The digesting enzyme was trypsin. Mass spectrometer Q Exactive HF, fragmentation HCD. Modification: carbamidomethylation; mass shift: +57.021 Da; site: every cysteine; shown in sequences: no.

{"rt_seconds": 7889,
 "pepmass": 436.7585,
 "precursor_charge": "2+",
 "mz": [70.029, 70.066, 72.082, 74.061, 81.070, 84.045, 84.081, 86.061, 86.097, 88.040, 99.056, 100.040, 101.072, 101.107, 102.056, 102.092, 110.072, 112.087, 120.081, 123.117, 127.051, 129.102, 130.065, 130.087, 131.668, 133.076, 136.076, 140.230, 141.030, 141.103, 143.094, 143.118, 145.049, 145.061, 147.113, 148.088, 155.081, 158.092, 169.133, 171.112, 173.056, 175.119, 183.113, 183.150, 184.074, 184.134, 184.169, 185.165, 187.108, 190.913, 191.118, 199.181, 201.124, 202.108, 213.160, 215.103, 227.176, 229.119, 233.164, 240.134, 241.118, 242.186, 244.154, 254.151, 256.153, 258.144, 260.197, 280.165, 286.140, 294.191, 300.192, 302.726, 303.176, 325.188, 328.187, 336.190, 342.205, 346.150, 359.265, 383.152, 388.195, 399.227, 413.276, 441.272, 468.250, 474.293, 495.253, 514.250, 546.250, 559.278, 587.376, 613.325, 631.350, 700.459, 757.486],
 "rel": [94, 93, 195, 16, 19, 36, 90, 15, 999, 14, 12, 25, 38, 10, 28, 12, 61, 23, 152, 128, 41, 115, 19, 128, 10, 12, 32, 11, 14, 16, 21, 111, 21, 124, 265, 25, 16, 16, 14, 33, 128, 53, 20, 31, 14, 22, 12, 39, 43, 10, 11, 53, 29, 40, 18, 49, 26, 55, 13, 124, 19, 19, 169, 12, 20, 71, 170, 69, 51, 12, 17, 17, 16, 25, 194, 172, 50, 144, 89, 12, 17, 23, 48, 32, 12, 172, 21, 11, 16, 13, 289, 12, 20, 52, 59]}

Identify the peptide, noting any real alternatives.
N(deam)GLLDVIK
Estimated probability: 0.99

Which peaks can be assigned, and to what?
[(72.082, "immonium V"), (84.081, "immonium K-NH3"), (86.097, "immonium L/I"), (88.040, "a1"), (101.107, "immonium K"), (129.102, "y1-H2O"), (130.087, "y1-NH3"), (143.118, "int. GL-CO"), (145.061, "a2"), (147.113, "y1"), (171.112, "int. GL"), (173.056, "b2"), (185.165, "int. VI-CO"), (187.108, "int. DV-CO"), (199.181, "int. LL-CO"), (201.124, "int. LD-CO"), (213.160, "int. VI"), (215.103, "int. DV"), (227.176, "int. LL"), (229.119, "int. LD"), (242.186, "y2-H2O"), (258.144, "a3"), (260.197, "y2"), (286.140, "b3"), (294.191, "y5 2+"), (328.187, "int. LDV"), (342.205, "int. LLD"), (359.265, "y3"), (399.227, "b4"), (441.272, "int. LLDV"), (474.293, "y4"), (514.250, "b5"), (587.376, "y5"), (613.325, "b6"), (700.459, "y6"), (757.486, "y7")]

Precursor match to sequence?
That is an error of +1.1 ppm, since the calculated m/z is 436.7580.

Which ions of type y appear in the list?
y1, y2, y3, y4, y5, y6 and y7.